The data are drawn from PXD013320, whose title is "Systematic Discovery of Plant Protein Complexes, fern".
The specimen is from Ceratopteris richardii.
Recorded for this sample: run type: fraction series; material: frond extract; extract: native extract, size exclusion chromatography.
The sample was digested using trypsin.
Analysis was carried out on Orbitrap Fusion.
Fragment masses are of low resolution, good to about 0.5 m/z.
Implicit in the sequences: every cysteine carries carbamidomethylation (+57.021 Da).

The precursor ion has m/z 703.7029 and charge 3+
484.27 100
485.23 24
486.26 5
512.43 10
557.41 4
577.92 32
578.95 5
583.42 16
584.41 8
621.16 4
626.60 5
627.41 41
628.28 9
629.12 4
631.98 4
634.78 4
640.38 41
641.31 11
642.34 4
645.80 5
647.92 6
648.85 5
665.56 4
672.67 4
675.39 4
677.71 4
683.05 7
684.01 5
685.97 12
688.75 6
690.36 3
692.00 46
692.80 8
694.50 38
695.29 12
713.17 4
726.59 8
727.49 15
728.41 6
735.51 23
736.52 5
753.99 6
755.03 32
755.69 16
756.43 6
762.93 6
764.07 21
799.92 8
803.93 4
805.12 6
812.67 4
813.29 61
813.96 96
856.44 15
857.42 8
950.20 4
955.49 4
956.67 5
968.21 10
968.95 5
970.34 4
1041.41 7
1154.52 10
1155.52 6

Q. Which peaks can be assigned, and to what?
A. 484.27 is y(4), 583.42 is y(5) +V, 640.38 is y(6) +G, 727.49 is y(7) +S, 856.44 is y(8) +E, 955.49 is y(9) +V, 970.34 is b(9), 1041.41 is b(10) +A, 1154.52 is b(11) +L, 577.92 is b(11)(2+), 627.41 is b(12)(2+) +V, 692.00 is b(13)(2+) +E, 735.51 is b(14)(2+) +S, 764.07 is b(15)(2+) +G, 813.29 is b(16)(2+) +V, 968.21 is b(19)(2+) +PVI, 512.43 is b(10)-H2O(2+), 755.03 is b(15)-H2O(2+), 485.23 is y(4) M+1, 641.31 is y(6) M+1, 728.41 is y(7) M+1, 857.42 is y(8) M+1, 1155.52 is b(11) M+1

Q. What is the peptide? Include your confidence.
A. TM[Oxidation]AISDYATALVESGVPVIR (0.99)

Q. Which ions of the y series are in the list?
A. y4, y5, y6, y7, y8 and y9.